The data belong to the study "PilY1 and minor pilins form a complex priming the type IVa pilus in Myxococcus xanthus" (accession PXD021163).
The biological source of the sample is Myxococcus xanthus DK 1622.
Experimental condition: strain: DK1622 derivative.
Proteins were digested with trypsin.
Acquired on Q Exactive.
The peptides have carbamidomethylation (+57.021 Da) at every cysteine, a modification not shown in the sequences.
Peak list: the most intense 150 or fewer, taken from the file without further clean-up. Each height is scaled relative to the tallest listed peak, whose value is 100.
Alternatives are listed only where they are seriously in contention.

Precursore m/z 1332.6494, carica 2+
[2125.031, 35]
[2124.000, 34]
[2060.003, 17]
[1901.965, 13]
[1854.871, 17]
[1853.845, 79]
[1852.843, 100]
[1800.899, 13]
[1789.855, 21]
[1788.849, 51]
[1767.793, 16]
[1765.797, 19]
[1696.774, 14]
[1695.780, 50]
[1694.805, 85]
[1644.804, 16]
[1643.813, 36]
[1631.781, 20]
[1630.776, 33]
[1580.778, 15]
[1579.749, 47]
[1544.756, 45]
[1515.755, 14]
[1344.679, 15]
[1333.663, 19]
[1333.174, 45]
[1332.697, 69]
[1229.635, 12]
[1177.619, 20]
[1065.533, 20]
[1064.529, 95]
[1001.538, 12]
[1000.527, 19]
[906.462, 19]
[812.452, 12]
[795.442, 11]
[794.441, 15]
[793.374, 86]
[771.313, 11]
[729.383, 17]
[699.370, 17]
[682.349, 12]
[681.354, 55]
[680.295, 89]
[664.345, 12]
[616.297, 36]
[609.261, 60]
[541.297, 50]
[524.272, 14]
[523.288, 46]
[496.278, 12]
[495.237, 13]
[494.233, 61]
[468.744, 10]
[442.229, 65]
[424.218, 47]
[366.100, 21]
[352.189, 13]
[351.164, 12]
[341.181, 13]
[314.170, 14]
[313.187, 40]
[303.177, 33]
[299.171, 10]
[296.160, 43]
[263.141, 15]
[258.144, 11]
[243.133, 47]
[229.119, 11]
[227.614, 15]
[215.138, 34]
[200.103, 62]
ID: EIAQVGTISAN(deam)GDETIGTIIADAM(ox)EK, probability 0.98
Chemical formula: C111H186N28O45S | Monoisotopic mass: 2663.2848 Da | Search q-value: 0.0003 | Protein: Chaperonin GroEL 2 (groEL2, Q1D2S1) | Position in protein: 142-167 | Stretches of unproven order: E1-I2, G6-T7, G12-T15, G17-T18, A23-K26
Ions assigned: int AQ = 200.103, a2 = 215.138, b2 = 243.133, y2-H2O = 258.144, b3-H2O = 296.160, int AQV = 299.171, int IAQ = 313.187, b3 = 314.170, b4-H2O = 424.218, b4 = 442.229, y4 = 494.233, y4 iso1 = 495.237, b5-H2O = 523.288, b5-NH3 = 524.272, b5 = 541.297, y5 = 609.261, y6-CH4SO = 616.297, y6 = 680.295, b7-H2O = 681.354, b7-NH3 = 682.349, b7 = 699.370, y7 = 793.374, b8-H2O = 794.441, b8-H2O iso1 = 795.442, b8 = 812.452, y8 = 906.462, y10-CH4SO = 1000.527, y10-CH4SO iso1 = 1001.538, y10 = 1064.529, y10 iso1 = 1065.533, y11 = 1177.619, y15-CH4SO = 1515.755, y15 = 1579.749, y16-CH4SO = 1630.776, y16-CH4SO iso1 = 1631.781, y16 = 1694.805, y17 = 1765.797, y18-CH4SO = 1788.849, y18-CH4SO iso1 = 1789.855, y18 = 1852.843, y18 iso1 = 1853.845, b19-NH3 = 1854.871, y21-CH4SO = 2060.003, y21 = 2124.000